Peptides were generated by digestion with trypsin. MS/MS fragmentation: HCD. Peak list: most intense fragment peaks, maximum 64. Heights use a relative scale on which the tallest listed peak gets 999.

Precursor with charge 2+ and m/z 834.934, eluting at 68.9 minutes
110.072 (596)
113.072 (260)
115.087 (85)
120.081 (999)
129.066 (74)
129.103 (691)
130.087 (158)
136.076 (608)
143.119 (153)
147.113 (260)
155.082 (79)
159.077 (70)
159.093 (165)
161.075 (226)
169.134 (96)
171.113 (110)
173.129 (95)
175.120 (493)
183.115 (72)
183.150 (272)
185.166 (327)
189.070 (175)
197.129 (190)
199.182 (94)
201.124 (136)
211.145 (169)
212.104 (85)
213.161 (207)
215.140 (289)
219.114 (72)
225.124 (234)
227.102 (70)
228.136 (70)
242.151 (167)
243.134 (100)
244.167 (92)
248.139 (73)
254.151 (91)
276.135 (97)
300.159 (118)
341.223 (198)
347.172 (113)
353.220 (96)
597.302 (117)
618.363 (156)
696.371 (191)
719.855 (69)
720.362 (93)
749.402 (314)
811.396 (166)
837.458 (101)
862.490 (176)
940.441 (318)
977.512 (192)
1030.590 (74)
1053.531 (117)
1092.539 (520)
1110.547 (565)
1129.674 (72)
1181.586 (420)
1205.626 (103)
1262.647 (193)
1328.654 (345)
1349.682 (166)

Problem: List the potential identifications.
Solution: VLQFAGIEDVFTSSR, secure

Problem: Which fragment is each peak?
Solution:
- 175.120: y1+
- 597.302: y5+
- 696.371: y6+
- 811.396: y7+
- 940.441: y8+
- 1053.531: y9+
- 1110.547: y10+
- 1181.586: y11+
- 1328.654: y12+
- 213.161: b2+
- 341.223: b3+
- 1092.539: y10-H2O+
- 719.855: y13-H2O++
- 185.166: a2+
- 242.151: internal AGI
- 276.135: internal FAG
- 300.159: internal GIE
- 347.172: internal QFA
- 120.081: imm. F
- 720.362: y13-H2O++ isotope
Likely co-fragmented peptide: GMESGIDDIMTSLAAR, 2+, precursor 833.89. Ions: b2+ 189.070, y6+ 618.363, y7+ 749.402, y8+ 862.490, y9+ 977.512, y11+ 1205.626, y12+ 1262.647, y13+ 1349.682